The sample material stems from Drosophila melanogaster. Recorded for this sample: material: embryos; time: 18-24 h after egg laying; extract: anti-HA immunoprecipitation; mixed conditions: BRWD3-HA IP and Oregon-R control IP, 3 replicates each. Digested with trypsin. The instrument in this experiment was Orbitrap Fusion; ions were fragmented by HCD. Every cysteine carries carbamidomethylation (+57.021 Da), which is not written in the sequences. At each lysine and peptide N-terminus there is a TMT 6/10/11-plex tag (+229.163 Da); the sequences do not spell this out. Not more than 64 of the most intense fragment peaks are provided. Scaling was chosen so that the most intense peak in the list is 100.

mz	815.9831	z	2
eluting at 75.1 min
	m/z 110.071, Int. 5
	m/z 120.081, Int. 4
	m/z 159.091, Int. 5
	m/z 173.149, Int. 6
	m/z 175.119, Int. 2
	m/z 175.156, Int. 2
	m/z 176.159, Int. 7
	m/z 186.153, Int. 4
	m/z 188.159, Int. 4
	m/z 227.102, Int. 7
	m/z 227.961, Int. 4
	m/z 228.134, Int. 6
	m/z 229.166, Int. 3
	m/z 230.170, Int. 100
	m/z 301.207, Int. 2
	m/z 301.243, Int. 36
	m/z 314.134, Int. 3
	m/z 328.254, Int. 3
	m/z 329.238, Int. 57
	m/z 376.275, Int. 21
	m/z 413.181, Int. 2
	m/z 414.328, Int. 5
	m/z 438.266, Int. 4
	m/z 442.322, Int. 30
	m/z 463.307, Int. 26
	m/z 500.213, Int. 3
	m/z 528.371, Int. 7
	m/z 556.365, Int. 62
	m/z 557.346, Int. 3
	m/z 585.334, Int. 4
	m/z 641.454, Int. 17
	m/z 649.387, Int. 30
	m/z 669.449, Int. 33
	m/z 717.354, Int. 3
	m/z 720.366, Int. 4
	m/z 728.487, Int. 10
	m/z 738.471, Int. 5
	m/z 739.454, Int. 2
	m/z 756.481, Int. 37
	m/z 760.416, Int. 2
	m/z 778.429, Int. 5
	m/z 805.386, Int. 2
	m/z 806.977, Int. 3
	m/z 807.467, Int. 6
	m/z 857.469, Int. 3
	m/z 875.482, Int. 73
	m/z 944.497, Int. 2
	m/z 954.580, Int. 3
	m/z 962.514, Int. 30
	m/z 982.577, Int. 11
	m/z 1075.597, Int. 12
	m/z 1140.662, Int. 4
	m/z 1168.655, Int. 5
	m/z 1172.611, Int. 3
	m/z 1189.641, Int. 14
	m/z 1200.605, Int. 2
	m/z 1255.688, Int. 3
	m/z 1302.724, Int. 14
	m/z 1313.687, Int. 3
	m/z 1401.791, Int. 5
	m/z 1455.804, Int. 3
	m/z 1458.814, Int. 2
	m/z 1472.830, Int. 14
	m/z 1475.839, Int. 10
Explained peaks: 159.09 imm W, 227.10 int PE, 228.13 int LN, 230.17 tag ion, 301.24 a1, 314.13 int SPE, 329.24 b1, 376.28 y1, 413.18 int PEW, 414.33 a2, 442.32 b2, 463.31 y2, 500.21 int SPEW, 528.37 a3, 556.37 b3, 641.45 a4, 649.39 y3, 669.45 b4, 728.49 a5, 738.47 b5-H2O, 739.45 b5-NH3, 756.48 b5, 760.42 y4-H2O, 778.43 y4, 806.98 prec-H2O++, 807.47 prec-NH3++, 857.47 y5-H2O, 875.48 y5, 944.50 y6-H2O, 954.58 a7, 962.51 y6, 982.58 b7, 1075.60 y7, 1140.66 a8, 1168.66 b8, 1172.61 y8-NH3, 1189.64 y8, 1255.69 b9, 1302.72 y9
Possible peptides: {"VLNLSPEWSK": "99%"}
Monoisotopic mass: 1629.9496 Da; Bonds covered: 9 of 9; Protein's organism: Drosophila melanogaster; Order not shown by the fragments: none